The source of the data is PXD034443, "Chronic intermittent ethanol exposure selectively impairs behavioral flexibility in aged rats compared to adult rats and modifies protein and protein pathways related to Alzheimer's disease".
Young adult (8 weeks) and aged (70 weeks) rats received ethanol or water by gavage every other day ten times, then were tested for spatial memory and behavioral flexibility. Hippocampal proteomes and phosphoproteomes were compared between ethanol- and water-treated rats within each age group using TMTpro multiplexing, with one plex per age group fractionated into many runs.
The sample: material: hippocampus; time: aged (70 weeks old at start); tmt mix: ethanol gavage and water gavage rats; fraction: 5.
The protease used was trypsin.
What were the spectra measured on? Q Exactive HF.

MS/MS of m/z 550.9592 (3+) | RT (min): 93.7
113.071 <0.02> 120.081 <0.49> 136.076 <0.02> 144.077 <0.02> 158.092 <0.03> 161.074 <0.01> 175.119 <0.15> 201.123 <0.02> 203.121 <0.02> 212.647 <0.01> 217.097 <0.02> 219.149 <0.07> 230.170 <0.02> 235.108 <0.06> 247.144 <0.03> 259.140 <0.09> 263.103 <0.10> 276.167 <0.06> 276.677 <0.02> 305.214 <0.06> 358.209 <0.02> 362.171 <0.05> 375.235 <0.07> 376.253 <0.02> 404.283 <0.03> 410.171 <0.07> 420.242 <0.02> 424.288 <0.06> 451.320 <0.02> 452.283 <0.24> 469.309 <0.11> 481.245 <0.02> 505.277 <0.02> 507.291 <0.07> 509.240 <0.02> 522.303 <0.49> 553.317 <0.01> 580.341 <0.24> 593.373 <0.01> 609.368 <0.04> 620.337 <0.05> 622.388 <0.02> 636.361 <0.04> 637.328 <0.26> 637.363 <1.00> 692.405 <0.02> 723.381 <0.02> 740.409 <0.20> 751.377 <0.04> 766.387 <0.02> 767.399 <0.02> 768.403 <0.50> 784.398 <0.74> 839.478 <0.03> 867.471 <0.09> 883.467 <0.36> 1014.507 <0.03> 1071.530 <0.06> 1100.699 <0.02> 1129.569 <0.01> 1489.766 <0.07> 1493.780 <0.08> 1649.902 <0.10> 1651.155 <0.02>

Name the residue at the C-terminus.
Arginine (R).

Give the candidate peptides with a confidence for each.
(+304.21)-FQGMVFDFVTR
Confidence in the match: 99%

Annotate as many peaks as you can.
{"imm. F": 120.081, "y1-NH3": 158.092, "y1": 175.119, "int VT": 201.123, "int VF-CO": 219.149, "int FD-CO": 235.108, "int VF": 247.144, "y2-NH3": 259.140, "int FD": 263.103, "y2": 276.167, "cleaved tag": 305.214, "y3-NH3": 358.209, "int VFD": 362.171, "y3": 375.235, "int FDF": 410.171, "a1": 424.288, "b1": 452.283, "y4-NH3": 505.277, "int VFDF": 509.240, "y4": 522.303, "b2": 580.341, "a3": 609.368, "b3-NH3": 620.337, "y5": 637.328, "b3": 637.363, "a4": 740.409, "b4-NH3": 751.377, "y6-H2O": 766.387, "b4": 768.403, "y6": 784.398, "a5": 839.478, "b5": 867.471, "y7": 883.467, "y8": 1014.507, "y9": 1071.530, "b7": 1129.569}

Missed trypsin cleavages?
The peptide contains none.

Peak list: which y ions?
y1, y2, y3, y4, y5, y6, y7, y8 and y9.

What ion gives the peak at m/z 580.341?
What appears at m/z 580.341 is b2, namely the first 2 residues (FQ), charge 1+.

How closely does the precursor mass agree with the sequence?
Using the theoretical m/z of 550.9593, one obtains an error of -0.2 ppm.